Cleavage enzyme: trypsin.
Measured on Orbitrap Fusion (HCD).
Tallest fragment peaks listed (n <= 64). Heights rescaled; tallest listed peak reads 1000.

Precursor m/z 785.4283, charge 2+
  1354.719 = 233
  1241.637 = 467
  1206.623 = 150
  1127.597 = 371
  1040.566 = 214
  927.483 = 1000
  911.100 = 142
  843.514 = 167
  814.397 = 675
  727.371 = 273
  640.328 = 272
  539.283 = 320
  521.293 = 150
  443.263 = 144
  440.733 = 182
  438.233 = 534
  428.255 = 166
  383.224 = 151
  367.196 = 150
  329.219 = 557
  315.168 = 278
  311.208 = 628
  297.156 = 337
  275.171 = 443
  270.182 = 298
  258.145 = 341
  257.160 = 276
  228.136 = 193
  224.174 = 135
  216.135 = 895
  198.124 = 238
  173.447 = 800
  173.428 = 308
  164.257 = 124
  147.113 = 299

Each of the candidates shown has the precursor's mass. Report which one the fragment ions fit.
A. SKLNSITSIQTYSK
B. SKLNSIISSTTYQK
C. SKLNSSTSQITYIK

(B)
Match counts for b and y ions: 9 for A, 15 for B and 8 for C.

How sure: 0.99
Peaks accounted for: {"y1": 147.113, "y2": 275.171, "y3": 438.233, "y4": 539.283, "y5": 640.328, "y6": 727.371, "y7": 814.397, "y8": 927.483, "y9": 1040.566, "y10": 1127.597, "y11": 1241.637, "y12": 1354.719, "b2": 216.135, "b3": 329.219, "b4": 443.263, "y2-H2O": 257.160, "y2-NH3": 258.145, "b2-H2O": 198.124, "b3-H2O": 311.208, "int. LN": 228.136, "int. LNS-H2O": 297.156, "int. LNS": 315.168}